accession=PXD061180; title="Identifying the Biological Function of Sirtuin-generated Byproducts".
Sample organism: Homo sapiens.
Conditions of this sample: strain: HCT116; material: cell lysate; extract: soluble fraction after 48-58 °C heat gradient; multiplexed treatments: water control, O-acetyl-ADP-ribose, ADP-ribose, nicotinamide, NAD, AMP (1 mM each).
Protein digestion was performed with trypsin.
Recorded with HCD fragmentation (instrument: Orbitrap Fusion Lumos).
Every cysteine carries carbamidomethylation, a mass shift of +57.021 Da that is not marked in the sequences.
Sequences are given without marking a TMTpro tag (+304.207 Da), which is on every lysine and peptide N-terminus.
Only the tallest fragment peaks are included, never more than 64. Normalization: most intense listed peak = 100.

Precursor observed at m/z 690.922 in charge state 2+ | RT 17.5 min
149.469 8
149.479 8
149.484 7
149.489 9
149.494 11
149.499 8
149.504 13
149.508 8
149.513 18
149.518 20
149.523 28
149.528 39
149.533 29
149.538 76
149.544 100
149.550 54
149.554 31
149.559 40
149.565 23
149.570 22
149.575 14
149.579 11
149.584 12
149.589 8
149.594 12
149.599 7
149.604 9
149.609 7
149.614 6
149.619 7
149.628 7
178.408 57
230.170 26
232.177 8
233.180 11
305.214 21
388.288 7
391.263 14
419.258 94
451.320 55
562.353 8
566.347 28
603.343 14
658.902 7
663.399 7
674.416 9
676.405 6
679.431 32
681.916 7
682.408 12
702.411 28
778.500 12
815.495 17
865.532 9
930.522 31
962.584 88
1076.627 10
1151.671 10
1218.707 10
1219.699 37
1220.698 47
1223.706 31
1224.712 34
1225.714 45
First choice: NPSVIDK
Certainty: 0.99
Other contenders: none close
Theoretical neutral mass: 1379.8270 Da; Matched intensity: 32%; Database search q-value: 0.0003; Organism: Homo sapiens; Stretches of unproven order: none
What each peak is:
  451.320 y1
  566.347 y2
  679.431 y3
  778.500 y4
  865.532 y5
  962.584 y6
  419.258 b1
  603.343 b3
  702.411 b4
  815.495 b5
  930.522 b6
  391.263 a1
  674.416 a4
  681.916 prec-H2O++
  682.408 prec-NH3++
  305.214 tag ion